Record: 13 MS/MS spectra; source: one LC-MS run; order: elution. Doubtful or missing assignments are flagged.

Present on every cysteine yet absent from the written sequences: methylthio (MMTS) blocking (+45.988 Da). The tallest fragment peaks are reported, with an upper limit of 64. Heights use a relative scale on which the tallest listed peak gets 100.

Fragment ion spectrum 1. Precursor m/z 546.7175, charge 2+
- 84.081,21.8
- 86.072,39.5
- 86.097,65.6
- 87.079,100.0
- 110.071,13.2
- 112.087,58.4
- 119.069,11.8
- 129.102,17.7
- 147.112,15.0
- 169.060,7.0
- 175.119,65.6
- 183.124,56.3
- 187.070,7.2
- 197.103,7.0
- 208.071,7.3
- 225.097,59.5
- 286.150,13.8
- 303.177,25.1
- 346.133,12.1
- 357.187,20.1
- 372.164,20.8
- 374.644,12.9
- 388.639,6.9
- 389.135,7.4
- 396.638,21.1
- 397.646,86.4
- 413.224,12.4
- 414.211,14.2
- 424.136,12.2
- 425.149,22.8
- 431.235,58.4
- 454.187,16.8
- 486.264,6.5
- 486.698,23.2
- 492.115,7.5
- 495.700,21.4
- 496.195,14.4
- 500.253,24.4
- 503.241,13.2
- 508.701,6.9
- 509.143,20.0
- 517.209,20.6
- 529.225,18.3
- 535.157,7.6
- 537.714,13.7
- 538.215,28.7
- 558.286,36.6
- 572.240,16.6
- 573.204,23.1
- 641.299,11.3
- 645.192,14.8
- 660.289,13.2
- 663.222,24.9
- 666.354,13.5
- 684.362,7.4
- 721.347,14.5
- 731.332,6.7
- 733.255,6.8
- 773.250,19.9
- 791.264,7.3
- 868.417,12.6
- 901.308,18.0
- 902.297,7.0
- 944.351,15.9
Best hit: unassigned
Precursor neutral mass: 1091.420 Da

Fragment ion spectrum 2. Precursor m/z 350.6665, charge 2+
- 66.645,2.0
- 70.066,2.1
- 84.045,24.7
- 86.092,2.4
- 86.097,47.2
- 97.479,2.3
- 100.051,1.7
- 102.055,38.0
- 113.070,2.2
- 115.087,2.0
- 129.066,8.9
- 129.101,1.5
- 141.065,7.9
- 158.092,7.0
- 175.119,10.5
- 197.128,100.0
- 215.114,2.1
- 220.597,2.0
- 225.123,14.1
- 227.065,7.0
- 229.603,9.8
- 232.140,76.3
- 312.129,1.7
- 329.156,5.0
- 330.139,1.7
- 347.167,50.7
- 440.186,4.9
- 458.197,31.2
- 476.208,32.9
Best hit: no peptide assigned
Precursor neutral mass: 699.318 Da

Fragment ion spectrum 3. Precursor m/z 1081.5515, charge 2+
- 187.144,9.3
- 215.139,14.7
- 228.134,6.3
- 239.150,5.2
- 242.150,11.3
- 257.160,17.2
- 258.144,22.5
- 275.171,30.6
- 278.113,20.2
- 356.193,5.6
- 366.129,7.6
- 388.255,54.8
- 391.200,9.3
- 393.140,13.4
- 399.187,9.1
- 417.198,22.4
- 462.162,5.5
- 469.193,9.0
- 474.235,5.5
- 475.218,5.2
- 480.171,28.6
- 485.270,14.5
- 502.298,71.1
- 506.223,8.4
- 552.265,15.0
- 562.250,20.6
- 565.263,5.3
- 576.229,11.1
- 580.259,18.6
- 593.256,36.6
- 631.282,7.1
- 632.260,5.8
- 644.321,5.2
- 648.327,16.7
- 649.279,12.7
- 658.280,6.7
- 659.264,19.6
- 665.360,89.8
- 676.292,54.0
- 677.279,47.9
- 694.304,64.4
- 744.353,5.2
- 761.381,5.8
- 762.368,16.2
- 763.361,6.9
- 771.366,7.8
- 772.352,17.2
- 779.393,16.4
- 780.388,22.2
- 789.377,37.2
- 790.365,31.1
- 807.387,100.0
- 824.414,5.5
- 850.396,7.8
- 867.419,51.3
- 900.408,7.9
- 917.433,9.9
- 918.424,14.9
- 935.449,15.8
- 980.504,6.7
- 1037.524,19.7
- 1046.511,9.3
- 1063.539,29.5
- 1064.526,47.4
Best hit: not identified
Precursor neutral mass: 2161.088 Da

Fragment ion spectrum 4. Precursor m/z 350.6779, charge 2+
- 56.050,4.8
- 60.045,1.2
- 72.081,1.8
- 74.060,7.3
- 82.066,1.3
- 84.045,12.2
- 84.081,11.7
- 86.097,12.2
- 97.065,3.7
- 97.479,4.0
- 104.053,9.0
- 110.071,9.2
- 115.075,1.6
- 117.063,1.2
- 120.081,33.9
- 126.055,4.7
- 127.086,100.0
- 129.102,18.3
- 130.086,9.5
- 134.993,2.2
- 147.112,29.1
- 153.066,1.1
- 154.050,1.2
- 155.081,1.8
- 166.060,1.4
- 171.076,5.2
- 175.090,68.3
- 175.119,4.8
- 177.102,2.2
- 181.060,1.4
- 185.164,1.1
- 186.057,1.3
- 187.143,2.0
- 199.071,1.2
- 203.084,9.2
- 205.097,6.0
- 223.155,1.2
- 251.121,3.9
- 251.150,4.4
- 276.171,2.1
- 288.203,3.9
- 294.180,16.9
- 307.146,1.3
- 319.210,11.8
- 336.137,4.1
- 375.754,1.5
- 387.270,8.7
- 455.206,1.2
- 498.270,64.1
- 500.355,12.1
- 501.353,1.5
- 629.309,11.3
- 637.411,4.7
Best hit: none found
Precursor neutral mass: 699.341 Da

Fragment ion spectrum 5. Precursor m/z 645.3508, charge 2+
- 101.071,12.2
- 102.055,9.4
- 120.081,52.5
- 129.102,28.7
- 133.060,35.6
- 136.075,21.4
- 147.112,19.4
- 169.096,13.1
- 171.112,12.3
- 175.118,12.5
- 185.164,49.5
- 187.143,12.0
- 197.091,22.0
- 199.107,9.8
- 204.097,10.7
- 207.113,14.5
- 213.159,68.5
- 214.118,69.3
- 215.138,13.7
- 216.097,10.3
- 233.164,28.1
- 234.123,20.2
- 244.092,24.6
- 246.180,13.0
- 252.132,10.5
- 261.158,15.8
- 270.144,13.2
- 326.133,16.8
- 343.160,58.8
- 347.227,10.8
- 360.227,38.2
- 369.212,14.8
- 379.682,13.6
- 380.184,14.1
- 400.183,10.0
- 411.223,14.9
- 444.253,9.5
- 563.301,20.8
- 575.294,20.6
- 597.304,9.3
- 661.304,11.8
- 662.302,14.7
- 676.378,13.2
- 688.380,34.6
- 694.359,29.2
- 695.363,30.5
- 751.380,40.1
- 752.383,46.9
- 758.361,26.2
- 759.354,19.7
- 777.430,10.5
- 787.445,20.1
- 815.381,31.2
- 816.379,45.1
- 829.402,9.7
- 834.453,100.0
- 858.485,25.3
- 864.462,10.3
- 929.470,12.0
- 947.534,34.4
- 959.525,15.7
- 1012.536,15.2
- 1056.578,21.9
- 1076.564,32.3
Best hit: no reliable match
Precursor neutral mass: 1288.687 Da

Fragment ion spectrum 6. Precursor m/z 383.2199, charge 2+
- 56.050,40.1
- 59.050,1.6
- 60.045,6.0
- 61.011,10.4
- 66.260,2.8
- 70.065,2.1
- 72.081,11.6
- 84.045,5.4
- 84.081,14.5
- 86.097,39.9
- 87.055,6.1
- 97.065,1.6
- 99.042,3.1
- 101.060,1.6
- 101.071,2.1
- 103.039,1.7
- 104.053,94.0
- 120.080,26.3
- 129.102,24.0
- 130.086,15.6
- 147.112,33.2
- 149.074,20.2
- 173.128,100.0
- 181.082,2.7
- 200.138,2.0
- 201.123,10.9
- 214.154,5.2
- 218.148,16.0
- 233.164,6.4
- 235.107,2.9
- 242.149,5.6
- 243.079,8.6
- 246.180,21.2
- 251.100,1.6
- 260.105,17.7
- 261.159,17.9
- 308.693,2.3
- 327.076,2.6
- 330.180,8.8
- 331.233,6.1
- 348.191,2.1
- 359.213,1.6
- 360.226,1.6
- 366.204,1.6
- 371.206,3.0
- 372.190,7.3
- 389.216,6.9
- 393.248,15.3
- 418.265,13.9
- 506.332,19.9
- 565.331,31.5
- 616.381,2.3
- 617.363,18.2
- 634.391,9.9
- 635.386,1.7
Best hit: unknown
Precursor neutral mass: 764.425 Da

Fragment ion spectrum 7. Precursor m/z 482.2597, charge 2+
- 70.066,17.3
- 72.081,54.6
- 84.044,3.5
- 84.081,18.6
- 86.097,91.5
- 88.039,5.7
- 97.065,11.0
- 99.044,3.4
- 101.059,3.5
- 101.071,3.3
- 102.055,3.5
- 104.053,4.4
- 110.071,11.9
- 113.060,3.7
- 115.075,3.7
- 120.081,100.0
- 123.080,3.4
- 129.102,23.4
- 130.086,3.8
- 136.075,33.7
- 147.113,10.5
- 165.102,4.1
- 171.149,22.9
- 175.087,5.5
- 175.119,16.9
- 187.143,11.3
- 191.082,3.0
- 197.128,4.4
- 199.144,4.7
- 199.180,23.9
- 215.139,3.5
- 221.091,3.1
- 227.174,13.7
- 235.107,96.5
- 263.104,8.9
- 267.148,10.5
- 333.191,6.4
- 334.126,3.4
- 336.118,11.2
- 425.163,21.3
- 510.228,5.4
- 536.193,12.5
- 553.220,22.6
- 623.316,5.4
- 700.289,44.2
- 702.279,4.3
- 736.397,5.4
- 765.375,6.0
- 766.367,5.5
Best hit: no confident match
Precursor neutral mass: 962.505 Da

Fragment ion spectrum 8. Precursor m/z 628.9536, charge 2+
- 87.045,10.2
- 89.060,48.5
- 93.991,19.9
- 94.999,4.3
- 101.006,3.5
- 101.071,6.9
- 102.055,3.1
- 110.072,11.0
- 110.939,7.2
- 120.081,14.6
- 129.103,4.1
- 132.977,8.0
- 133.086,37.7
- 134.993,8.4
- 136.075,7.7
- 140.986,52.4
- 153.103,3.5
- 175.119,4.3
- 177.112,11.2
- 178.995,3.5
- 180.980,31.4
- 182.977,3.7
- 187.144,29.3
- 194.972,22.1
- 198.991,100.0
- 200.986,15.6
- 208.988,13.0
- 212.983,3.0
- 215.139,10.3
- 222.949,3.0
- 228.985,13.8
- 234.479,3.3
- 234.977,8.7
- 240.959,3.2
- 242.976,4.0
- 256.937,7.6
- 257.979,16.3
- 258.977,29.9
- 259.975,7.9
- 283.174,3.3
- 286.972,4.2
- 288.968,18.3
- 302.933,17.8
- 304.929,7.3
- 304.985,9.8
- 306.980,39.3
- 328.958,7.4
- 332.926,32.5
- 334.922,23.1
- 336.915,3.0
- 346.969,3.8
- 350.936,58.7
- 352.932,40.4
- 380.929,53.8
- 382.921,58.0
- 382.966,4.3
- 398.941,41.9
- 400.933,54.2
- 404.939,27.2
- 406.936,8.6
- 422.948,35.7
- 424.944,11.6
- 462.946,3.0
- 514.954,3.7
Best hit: no confident match
Precursor neutral mass: 1255.893 Da

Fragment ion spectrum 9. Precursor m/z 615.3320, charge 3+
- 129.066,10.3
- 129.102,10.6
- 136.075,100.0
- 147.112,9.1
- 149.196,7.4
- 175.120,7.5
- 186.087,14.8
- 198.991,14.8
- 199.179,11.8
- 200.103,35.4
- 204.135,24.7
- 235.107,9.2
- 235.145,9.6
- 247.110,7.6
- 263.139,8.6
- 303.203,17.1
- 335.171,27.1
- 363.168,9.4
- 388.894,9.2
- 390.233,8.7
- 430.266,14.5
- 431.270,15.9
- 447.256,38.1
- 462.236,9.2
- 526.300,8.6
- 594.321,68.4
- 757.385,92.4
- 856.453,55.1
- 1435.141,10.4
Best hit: no reliable match
Precursor neutral mass: 1842.974 Da

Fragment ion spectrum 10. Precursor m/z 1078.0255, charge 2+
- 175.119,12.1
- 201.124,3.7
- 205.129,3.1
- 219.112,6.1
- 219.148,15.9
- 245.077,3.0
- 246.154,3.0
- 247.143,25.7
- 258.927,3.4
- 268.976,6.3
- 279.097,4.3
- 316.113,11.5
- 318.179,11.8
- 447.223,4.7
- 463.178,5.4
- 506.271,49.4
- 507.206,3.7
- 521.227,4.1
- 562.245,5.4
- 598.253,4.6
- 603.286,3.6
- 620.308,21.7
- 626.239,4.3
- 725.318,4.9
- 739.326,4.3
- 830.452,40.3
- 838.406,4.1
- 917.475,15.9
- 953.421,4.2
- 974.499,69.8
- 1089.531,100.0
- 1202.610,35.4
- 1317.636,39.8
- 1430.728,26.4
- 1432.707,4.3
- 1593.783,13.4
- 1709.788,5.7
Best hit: no peptide assigned
Precursor neutral mass: 2154.036 Da

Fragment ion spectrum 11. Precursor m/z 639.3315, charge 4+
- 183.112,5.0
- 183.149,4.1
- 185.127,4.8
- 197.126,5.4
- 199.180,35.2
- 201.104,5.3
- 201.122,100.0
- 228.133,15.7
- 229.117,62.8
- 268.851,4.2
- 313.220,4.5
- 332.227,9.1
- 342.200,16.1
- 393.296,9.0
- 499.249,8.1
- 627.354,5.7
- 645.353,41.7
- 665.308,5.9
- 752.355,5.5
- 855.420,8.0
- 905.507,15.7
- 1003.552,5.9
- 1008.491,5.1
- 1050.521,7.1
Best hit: DIIIGGLYGHMNIDHFIPTDGKK, probability 90%
Modified residues: none | Intensity explained: 73% | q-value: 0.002 | Precursor neutral mass: 2553.297 Da
Marked peaks:
- 183.112,5.0 [unassigned]
- 183.149,4.1 [unassigned]
- 185.127,4.8 [unassigned]
- 197.126,5.4 [unassigned]
- 199.180,35.2 [unassigned]
- 201.104,5.3 [unassigned]
- 201.122,100.0 [a2]
- 228.133,15.7 [internal NI]
- 229.117,62.8 [b2]
- 268.851,4.2 [unassigned]
- 313.220,4.5 [unassigned]
- 332.227,9.1 [y3]
- 342.200,16.1 [b3]
- 393.296,9.0 [unassigned]
- 499.249,8.1 [internal PTDGK]
- 627.354,5.7 [unassigned]
- 645.353,41.7 [y6]
- 665.308,5.9 [unassigned]
- 752.355,5.5 [unassigned]
- 855.420,8.0 [y15++]
- 905.507,15.7 [y8]
- 1003.552,5.9 [unassigned]
- 1008.491,5.1 [unassigned]
- 1050.521,7.1 [y19++]

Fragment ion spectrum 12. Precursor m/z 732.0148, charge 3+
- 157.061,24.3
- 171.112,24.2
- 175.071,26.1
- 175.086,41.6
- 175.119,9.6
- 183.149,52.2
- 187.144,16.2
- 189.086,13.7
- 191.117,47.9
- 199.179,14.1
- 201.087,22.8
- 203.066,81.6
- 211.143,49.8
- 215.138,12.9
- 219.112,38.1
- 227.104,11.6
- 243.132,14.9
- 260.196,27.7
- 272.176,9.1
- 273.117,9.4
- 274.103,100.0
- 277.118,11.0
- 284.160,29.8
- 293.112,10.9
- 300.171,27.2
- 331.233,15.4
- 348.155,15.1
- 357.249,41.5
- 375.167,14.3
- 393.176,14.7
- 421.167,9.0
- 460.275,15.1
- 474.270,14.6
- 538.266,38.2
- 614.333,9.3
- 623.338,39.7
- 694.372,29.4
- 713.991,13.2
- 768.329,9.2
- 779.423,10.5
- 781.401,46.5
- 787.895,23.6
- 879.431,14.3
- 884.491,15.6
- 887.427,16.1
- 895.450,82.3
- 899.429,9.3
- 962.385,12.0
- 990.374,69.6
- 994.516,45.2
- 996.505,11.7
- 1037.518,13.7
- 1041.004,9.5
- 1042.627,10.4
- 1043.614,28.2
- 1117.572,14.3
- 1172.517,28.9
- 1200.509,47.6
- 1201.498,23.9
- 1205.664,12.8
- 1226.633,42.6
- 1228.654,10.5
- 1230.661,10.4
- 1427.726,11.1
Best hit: no reliable match
Precursor neutral mass: 2193.023 Da

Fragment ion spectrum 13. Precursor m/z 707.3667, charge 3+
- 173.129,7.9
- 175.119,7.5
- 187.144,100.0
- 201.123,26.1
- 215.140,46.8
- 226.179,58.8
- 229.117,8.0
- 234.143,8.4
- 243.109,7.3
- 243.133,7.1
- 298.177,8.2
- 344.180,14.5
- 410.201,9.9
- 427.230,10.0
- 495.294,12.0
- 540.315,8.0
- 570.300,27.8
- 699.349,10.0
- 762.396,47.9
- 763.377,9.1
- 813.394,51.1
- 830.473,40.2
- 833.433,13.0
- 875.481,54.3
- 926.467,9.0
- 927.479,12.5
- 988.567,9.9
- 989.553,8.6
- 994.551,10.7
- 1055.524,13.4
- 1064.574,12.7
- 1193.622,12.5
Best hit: none found
Precursor neutral mass: 2119.078 Da

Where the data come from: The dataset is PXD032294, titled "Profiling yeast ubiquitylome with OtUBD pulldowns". The sample is from Saccharomyces cerevisiae. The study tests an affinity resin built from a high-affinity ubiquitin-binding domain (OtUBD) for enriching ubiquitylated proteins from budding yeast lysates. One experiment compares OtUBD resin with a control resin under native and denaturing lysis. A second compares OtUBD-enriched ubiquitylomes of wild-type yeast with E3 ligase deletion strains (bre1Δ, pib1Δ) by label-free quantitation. Recorded for this sample: material: whole cell lysate, affinity pulldown eluate; medium: YPD; time: mid-exponential phase. Protein cleavage by trypsin. Recorded on Q Exactive.